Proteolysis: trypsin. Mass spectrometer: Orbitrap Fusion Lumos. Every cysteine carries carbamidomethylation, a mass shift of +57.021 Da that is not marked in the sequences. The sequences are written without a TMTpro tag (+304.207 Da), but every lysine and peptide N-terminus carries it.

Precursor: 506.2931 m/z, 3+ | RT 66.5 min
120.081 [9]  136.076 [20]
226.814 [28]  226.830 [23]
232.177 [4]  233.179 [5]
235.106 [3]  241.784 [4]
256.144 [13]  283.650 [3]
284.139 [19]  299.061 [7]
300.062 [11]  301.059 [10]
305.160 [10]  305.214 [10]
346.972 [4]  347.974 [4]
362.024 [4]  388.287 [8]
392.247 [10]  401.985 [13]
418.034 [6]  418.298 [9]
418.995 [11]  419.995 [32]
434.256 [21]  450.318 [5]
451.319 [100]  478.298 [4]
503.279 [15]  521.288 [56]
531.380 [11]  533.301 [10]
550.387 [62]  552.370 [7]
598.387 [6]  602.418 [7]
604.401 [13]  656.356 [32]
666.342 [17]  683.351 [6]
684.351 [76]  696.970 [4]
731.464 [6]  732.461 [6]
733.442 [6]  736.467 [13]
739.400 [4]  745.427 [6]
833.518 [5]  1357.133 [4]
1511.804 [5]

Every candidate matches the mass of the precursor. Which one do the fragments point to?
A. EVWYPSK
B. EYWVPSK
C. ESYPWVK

(C)

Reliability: 0.99
Peak annotations:
ion	m/z
y1	451.32
b3	684.35
y2	550.39
b2	521.29
a3	656.36
b1	434.26
imm(Y)	136.08
int(PW)	284.14
b3-H2O	666.34
b2-H2O	503.28
int(PW-CO)	256.14
y3	736.47
y6-H2O++	533.30
cleaved tag	305.21
y4	833.52